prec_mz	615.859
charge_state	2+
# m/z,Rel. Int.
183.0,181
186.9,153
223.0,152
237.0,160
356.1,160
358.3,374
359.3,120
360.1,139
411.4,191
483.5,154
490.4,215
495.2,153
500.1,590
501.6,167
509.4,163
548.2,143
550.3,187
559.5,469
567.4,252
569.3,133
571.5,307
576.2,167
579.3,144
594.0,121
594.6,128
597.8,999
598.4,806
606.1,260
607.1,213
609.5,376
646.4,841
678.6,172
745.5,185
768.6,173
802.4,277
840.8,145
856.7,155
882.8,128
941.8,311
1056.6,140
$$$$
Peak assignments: y6 at 646.4 | y7 at 745.5 | y8 at 802.4 | b10 at 941.8 | b11 at 1056.6 | b4-H2O at 411.4 | b6-H2O at 567.4 | y5 or y11++ at 559.5
Proposed peptide: ITTLGVSGVIN[Deamidated]R
Est. probability: 98%
Competing matches: n/a
Theoretical neutral mass: 1229.6980 Da
Share of listed intensity explained: 26%
Cleavages seen: 5 of 11
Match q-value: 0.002
Organism: Serendipita vermifera
Observed mass: 1229.703 Da
Residues the ladder does not order: I1-L4, S7-I10

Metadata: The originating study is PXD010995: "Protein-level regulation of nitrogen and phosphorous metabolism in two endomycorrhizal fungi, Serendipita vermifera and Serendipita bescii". Source species: Serendipita vermifera MAFF 305830. Experimental condition: method: 2D LC-MS/MS, LTQ Orbitrap. Proteolytic enzyme: trypsin. Fragment tolerance: 0.5 m/z.